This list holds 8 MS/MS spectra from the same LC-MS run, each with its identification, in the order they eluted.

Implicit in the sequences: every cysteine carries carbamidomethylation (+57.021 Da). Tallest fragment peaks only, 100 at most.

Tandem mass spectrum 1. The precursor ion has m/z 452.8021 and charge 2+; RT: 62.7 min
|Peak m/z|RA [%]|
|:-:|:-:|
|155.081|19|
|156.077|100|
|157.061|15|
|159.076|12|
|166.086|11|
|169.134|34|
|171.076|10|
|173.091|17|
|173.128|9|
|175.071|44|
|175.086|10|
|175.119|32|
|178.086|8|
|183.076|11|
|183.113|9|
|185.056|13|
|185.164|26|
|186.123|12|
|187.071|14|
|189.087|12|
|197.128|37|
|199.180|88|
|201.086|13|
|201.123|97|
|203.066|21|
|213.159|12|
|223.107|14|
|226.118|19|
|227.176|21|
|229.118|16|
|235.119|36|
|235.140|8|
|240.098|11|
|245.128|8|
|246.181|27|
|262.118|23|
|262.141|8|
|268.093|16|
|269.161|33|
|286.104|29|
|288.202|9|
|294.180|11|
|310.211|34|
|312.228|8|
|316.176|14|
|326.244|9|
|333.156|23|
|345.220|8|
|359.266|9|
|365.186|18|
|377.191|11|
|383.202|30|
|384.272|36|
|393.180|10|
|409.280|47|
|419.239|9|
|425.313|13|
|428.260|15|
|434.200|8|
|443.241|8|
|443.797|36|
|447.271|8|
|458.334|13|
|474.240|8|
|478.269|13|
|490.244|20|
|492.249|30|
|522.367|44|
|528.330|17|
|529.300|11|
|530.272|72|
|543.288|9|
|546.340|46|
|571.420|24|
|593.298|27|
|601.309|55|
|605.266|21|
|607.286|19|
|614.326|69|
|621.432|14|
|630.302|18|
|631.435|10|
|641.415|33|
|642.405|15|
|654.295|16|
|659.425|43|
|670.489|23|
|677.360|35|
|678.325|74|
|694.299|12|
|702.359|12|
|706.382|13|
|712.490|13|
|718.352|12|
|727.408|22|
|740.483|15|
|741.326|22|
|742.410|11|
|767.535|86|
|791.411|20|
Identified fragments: 246.18 (y2); 359.27 (y3); 458.33 (y4); 571.42 (y5); 670.49 (y6); 767.54 (y7); 384.27 (y7++); 235.12 (b2); 447.27 (b4); 546.34 (b5); 659.43 (b6); 316.18 (b3-H2O); 528.33 (b5-H2O); 641.42 (b6-H2O); 740.48 (b7-H2O); 443.80 (p-H2O++)
Match: HPVLVLVK
Confidence: 0.99
Formula: C44H77N11O9
Cleavages seen: 6 of 7
Measured neutral mass: 903.590 Da
Order not fixed by the main ion series: V7-K8

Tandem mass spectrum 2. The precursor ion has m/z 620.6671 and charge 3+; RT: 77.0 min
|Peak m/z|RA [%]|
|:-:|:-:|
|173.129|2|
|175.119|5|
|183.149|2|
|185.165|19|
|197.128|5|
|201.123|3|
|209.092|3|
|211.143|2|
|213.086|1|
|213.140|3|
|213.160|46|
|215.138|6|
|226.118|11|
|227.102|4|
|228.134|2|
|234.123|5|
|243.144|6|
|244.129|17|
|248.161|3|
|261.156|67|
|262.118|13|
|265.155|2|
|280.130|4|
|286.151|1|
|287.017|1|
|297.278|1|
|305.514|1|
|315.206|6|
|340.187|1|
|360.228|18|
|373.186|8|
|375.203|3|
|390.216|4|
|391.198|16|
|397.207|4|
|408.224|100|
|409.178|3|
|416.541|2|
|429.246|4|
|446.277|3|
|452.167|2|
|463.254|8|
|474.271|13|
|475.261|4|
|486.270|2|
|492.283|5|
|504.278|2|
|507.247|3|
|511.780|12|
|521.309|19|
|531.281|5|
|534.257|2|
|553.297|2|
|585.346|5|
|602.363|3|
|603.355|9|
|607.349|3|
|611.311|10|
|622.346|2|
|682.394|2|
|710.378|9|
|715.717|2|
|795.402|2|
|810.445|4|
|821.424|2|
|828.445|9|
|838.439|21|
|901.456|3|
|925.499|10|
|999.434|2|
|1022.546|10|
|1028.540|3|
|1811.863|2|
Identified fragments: 248.16 (y2); 531.28 (y5); 828.45 (y8); 925.50 (y9); 463.25 (y9++); 1022.55 (y10); 511.78 (y10++); 286.15 (b2); 611.31 (b5); 710.38 (b6); 838.44 (b7); 810.45 (y8-H2O); 821.42 (b7-NH3)
Match: ERPEVVQPPPLSPGETK
Confidence: 0.99
Formula: C82H134N22O27
Cleavages seen: 8 of 16
Measured neutral mass: 1858.979 Da
Order not fixed by the main ion series: E1-R2, P3-V5, P10-S12, P13-E15, T16-K17

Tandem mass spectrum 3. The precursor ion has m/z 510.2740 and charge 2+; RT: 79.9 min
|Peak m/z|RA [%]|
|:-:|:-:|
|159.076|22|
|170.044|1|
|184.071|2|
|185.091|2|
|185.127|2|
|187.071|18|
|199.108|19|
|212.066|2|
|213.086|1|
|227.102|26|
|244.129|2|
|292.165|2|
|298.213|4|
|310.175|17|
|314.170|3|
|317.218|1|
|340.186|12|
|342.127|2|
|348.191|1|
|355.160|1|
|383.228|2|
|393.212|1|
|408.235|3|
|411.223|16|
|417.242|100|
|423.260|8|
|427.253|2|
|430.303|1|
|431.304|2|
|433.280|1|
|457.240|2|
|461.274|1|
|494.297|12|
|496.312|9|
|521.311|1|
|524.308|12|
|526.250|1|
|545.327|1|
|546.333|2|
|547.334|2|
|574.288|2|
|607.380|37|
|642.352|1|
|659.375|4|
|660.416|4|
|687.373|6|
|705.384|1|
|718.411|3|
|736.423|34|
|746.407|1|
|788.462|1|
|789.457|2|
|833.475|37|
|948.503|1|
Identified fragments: 310.18 (y2); 423.26 (y3); 494.30 (y4); 607.38 (y5); 736.42 (y6); 833.48 (y7); 417.24 (y7++); 948.50 (y8); 187.07 (b2); 526.25 (b5); 292.17 (y2-H2O); 718.41 (y6-H2O); 408.24 (y7-H2O++); 159.08 (a2); 185.09 (int DP-CO); 185.13 (int LA); 199.11 (int PE-CO); 213.09 (int DP); 227.10 (int PE); 298.21 (int LAL); 314.17 (int ELA); 340.19 (int PEL); 342.13 (int DPE); 348.19 (int ALY); 411.22 (int PELA); 427.25 (int ELAL); 461.27 (int LALY); 524.31 (int PELAL); 687.37 (int PELALY)
Match: ADPELALYK
Confidence: 0.99
Formula: C47H74N10O15
Cleavages seen: 7 of 8
Measured neutral mass: 1018.533 Da
Order not fixed by the main ion series: Y8-K9

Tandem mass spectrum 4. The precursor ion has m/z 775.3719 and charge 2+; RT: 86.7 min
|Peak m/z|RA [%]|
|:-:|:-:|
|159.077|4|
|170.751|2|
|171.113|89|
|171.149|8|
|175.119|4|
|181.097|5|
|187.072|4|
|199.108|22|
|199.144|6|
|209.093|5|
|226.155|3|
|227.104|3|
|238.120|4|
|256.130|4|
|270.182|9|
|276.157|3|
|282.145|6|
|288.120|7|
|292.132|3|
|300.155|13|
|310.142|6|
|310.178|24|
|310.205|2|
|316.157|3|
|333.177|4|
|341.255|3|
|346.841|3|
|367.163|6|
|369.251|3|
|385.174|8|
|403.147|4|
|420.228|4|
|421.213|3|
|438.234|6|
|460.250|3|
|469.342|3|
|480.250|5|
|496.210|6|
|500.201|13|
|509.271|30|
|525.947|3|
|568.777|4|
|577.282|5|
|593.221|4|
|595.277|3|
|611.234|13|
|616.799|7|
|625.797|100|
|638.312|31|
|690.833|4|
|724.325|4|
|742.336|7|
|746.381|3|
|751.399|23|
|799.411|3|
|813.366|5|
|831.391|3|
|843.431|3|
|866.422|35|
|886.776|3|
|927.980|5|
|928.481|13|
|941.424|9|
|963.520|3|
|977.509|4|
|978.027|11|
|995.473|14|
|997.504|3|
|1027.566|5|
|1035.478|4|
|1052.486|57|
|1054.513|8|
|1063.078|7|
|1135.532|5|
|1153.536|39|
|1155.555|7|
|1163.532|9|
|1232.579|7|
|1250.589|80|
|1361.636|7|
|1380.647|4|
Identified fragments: 310.18 (y2); 438.23 (y3); 509.27 (y4); 638.31 (y5); 751.40 (y6); 866.42 (y7); 995.47 (y8); 1052.49 (y9); 1153.54 (y10); 1250.59 (y11); 625.80 (y11++); 171.11 (b2); 300.16 (b3); 1135.53 (y10-H2O); 1232.58 (y11-H2O); 616.80 (y11-H2O++); 282.15 (b3-H2O); 480.25 (b5-H2O); 159.08 (int TG); 181.10 (int PT-H2O); 187.07 (int GE); 199.11 (int PT); 209.09 (int EP-H2O); 227.10 (int EP); 238.12 (int PTG-H2O); 256.13 (int PTG); 288.12 (int TGE); 292.13 (int QY); 385.17 (int EPTG); 403.15 (int TGED); 500.20 (int PTGED)
Match: GIEPTGEDIEAQYK
Confidence: 0.99
Formula: C67H104N16O26
Cleavages seen: 11 of 13
Measured neutral mass: 1548.729 Da
Order not fixed by the main ion series: G1-I2, Y13-K14

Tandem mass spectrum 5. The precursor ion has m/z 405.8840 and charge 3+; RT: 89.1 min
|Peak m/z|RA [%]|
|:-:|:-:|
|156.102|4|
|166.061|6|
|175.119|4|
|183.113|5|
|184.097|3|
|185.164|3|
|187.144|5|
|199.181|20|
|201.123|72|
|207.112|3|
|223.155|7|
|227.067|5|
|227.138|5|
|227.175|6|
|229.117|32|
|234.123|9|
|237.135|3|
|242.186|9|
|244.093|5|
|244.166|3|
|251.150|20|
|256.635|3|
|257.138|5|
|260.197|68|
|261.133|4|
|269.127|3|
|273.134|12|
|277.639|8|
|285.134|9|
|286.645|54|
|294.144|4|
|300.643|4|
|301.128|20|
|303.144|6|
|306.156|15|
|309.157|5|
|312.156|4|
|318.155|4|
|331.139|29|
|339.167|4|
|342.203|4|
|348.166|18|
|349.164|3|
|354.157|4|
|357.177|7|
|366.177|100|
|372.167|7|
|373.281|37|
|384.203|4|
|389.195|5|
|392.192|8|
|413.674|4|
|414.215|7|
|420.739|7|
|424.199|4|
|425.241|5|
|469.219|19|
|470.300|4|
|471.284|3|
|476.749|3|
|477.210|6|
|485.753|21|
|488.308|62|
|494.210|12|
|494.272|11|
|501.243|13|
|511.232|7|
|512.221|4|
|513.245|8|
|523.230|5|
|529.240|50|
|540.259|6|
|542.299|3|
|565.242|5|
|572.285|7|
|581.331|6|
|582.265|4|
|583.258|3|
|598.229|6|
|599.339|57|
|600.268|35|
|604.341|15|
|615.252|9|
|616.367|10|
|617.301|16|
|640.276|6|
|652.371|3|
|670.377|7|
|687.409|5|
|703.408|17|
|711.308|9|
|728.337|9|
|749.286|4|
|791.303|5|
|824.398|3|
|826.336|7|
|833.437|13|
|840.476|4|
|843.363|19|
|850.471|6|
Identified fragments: 260.20 (y2); 373.28 (y3); 187.14 (y3++); 488.31 (y4); 616.37 (y5); 687.41 (y6); 850.47 (y7); 229.12 (b2); 366.18 (b3); 529.24 (b4); 300.64 (b5++); 728.34 (b6); 843.36 (b7); 242.19 (y2-H2O); 470.30 (y4-H2O); 471.28 (y4-NH3); 599.34 (y5-NH3); 670.38 (y6-NH3); 833.44 (y7-NH3); 485.75 (y8-NH3++); 542.30 (y9-NH3++); 348.17 (b3-H2O); 511.23 (b4-H2O); 582.27 (b5-H2O); 711.31 (b6-NH3); 826.34 (b7-NH3); 413.67 (b7-NH3++); 201.12 (a2); 501.24 (a4); 199.18 (int LI-CO); 223.16 (int LH-CO); 227.18 (int LI); 244.09 (int QD); 251.15 (int LH); 273.13 (int HY-CO); 301.13 (int HY); 342.20 (int DLI); 357.18 (int QDL); 372.17 (int HYA); 414.22 (int LHY)
Match: DLHYAQDLIK
Confidence: 0.99
Formula: C55H86N14O17
Cleavages seen: 7 of 9
Measured neutral mass: 1214.630 Da
Order not fixed by the main ion series: D1-L2, I9-K10

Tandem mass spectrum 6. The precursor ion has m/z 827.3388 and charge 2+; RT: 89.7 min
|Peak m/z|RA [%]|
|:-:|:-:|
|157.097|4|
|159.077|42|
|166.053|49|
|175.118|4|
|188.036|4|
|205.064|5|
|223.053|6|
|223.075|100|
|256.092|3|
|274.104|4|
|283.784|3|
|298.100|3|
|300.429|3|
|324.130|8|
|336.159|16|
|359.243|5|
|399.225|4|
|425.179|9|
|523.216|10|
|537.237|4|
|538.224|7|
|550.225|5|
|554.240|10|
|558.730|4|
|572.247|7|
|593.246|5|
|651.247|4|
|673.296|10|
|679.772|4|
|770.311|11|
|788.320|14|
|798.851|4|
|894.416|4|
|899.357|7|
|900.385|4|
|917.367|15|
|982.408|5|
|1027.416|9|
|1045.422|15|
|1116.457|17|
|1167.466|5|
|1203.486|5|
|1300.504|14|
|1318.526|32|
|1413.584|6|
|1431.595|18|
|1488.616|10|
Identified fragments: 166.05 (y1); 223.08 (y2); 336.16 (y3); 538.22 (y5); 324.13 (b3); 425.18 (b4); 572.25 (b5); 673.30 (b6); 788.32 (b7); 917.37 (b8); 1045.42 (b9); 523.22 (b9++); 1116.46 (b10); 558.73 (b10++); 1203.49 (b11); 1318.53 (b12); 1431.60 (b13); 1488.62 (b14); 205.06 (y2-H2O); 554.24 (b5-H2O); 770.31 (b7-H2O); 899.36 (b8-H2O); 1027.42 (b9-H2O); 550.23 (b10-NH3++); 593.25 (b11-H2O++); 1300.50 (b12-H2O); 651.25 (b12-NH3++); 1413.58 (b13-H2O); 159.08 (a2); 256.09 (int ASD-H2O); 274.10 (int ASD)
Match: EGHTFTDEQASDLGM[Oxidation]
Confidence: 0.99
Formula: C67H100N18O29S
Cleavages seen: 12 of 14
Measured neutral mass: 1652.663 Da
Order not fixed by the main ion series: E1-H3

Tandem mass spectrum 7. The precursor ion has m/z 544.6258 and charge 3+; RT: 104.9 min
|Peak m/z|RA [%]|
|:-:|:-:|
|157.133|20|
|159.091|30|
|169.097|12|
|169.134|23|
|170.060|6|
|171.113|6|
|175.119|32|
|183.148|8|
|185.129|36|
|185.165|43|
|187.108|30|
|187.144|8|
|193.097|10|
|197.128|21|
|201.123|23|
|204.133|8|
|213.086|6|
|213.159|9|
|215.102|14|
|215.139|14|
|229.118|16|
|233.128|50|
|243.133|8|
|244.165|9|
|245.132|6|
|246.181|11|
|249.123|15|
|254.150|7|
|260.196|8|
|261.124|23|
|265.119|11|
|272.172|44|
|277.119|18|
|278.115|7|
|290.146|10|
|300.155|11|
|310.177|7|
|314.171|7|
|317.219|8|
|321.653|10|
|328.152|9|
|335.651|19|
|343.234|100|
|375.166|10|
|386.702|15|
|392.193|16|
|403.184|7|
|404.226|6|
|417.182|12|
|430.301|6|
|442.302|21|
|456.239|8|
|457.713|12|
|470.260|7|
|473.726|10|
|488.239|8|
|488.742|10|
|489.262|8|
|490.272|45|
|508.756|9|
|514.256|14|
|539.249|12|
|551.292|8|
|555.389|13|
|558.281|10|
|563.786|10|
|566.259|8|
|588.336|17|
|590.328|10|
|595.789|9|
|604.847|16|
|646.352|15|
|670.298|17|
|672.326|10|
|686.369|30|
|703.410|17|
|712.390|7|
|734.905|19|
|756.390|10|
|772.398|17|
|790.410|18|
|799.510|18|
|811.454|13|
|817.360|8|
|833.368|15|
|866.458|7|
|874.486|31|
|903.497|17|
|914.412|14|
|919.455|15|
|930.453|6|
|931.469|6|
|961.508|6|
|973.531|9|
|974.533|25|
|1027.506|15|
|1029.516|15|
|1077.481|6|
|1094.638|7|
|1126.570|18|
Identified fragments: 246.18 (y2); 343.23 (y3); 442.30 (y4); 555.39 (y5); 799.51 (y7); 1094.64 (y10); 604.85 (y11++); 686.37 (y12++); 734.91 (y13++); 490.27 (y13+++); 261.12 (b2); 833.37 (b7); 417.18 (b7++); 473.73 (b8++); 1077.48 (b9); 539.25 (b9++); 595.79 (b10++); 233.13 (a2); 375.17 (int PYN); 670.30 (int PYNTGH)
Match: YPYNTGHLMIVPVK
Confidence: 0.99
Formula: C77H118N18O19S
Cleavages seen: 10 of 13
Measured neutral mass: 1630.856 Da
Order not fixed by the main ion series: T5-H7, V13-K14

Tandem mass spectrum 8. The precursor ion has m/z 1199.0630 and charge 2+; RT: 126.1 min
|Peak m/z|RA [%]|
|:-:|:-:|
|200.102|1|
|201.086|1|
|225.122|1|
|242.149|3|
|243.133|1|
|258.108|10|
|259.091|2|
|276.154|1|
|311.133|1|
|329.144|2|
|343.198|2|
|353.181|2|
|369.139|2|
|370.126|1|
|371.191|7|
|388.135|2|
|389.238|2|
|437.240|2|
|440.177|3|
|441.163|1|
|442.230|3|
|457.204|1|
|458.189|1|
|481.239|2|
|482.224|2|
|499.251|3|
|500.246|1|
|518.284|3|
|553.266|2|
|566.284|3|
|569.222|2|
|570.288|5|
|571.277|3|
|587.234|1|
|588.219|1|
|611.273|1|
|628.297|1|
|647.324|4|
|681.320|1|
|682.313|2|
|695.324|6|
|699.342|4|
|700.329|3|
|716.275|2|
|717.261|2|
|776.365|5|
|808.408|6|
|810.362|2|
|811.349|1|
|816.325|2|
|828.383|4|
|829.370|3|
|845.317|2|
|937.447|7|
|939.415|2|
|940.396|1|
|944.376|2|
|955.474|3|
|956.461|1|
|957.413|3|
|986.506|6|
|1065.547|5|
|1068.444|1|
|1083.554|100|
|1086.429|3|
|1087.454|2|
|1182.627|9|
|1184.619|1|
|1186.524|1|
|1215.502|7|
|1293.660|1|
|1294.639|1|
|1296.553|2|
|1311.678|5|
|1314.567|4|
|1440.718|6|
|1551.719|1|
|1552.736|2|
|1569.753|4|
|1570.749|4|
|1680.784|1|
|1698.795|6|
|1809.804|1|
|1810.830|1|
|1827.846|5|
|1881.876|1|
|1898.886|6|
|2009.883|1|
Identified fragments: 276.15 (y2); 389.24 (y3); 518.28 (y4); 647.32 (y5); 776.37 (y6); 986.51 (y8); 1083.55 (y9); 1182.63 (y10); 1311.68 (y11); 1440.72 (y12); 1569.75 (y13); 1698.80 (y14); 1827.85 (y15); 1898.89 (y16); 258.11 (b3); 371.19 (b4); 499.25 (b5); 570.29 (b6); 699.34 (b7); 828.38 (b8); 957.41 (b9); 1215.50 (b11); 1314.57 (b12); 1065.55 (y9-H2O); 1293.66 (y11-H2O); 1294.64 (y11-NH3); 1551.72 (y13-H2O); 1552.74 (y13-NH3); 1680.78 (y14-H2O); 1809.80 (y15-H2O); 1810.83 (y15-NH3); 1881.88 (y16-NH3); 2009.88 (y17-NH3); 353.18 (b4-H2O); 481.24 (b5-H2O); 482.22 (b5-NH3); 553.27 (b6-NH3); 681.32 (b7-H2O); 682.31 (b7-NH3); 810.36 (b8-H2O); 811.35 (b8-NH3); 939.42 (b9-H2O); 940.40 (b9-NH3); 1068.44 (b10-H2O); 1296.55 (b12-H2O); 343.20 (a4); 200.10 (int QA); 201.09 (int AE); 225.12 (int EL-H2O); 242.15 (int LQ); 243.13 (int EL); 259.09 (int EE); 311.13 (int QAE-H2O); 329.14 (int QAE); 370.13 (int EEE-H2O); 388.14 (int EEE); 437.24 (int PPIE); 442.23 (int AELQ); 458.19 (int QAEE); 566.28 (int PPIEE); 695.32 (int PPIEEE); 1570.75 (y13 isotope)
Match: GAELQAEEEEEVPPIEEEIEK
Confidence: 0.99
Formula: C102H161N23O43
Cleavages seen: 16 of 20
Measured neutral mass: 2396.111 Da
Order not fixed by the main ion series: G1-E3, P14-I15, E20-K21

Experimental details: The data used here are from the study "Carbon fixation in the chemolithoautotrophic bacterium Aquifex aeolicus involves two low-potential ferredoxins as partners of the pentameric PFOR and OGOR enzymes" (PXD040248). The sample was obtained from Aquifex aeolicus. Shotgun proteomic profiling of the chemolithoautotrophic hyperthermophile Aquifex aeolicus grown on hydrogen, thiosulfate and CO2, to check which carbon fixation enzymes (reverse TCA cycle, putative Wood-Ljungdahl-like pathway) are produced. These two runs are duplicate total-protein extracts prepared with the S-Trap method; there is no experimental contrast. Experimental condition: strain: VF5; material: cells; medium: SME mineral medium with thiosulfate under H2/CO2; time: late exponential phase; extract: total protein extract (5% SDS), S-Trap digestion. Digestion: trypsin. These are HCD spectra acquired on Q Exactive.